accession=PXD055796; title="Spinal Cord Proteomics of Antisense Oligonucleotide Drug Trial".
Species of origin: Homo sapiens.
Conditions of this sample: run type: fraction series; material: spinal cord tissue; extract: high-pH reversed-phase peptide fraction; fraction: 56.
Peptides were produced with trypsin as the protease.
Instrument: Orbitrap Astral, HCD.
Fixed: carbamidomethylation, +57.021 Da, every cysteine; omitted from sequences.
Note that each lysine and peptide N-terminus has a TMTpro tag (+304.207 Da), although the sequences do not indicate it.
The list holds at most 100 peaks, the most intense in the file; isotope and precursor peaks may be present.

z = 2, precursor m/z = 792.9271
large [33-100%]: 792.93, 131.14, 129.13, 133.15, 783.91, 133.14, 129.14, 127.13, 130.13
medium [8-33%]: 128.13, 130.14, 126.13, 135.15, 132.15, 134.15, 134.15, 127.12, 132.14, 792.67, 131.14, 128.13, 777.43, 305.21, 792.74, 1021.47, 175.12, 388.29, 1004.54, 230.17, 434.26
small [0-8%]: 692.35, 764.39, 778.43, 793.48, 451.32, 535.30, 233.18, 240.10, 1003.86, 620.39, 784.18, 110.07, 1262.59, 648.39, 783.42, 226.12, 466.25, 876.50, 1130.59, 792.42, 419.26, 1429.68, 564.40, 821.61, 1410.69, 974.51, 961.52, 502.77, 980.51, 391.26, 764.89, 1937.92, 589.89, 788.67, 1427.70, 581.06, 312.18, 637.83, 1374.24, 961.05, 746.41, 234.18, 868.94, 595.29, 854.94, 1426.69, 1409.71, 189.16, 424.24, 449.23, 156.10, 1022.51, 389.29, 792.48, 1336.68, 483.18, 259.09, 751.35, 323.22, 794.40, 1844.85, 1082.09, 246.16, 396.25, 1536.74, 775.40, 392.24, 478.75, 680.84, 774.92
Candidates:
#1 NWEGDDIK, 95%
Modifications: only the fixed ones | Elemental formula: C58[13C]14H111N13[15N]4O22 | Theoretical neutral mass: 1583.8441 Da | Matched intensity: 71% | Backbone bonds with an ion: 4 of 7 | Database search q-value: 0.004 | Protein: Rho guanine nucleotide exchange factor 7 (ARHGEF7, Q14155) | Organism: Homo sapiens | Observed mass: 1583.840 Da
Explained peaks: [(451.32, "y1"), (564.40, "y2"), (980.51, "y6"), (419.26, "b1"), (1021.47, "b6"), (777.43, "y4-NH3"), (391.26, "a1"), (783.91, "precursor-H2O^2"), (792.93, "precursor^2"), (305.21, "intact tag"), (126.13, "reporter"), (127.12, "reporter"), (127.13, "reporter"), (128.13, "reporter"), (128.13, "reporter"), (129.13, "reporter"), (129.14, "reporter"), (130.13, "reporter"), (130.14, "reporter"), (131.14, "reporter"), (131.14, "reporter"), (132.14, "reporter"), (132.15, "reporter"), (133.14, "reporter"), (133.15, "reporter"), (134.15, "reporter"), (134.15, "reporter"), (135.15, "reporter"), (778.43, "y4-NH3 iso1")]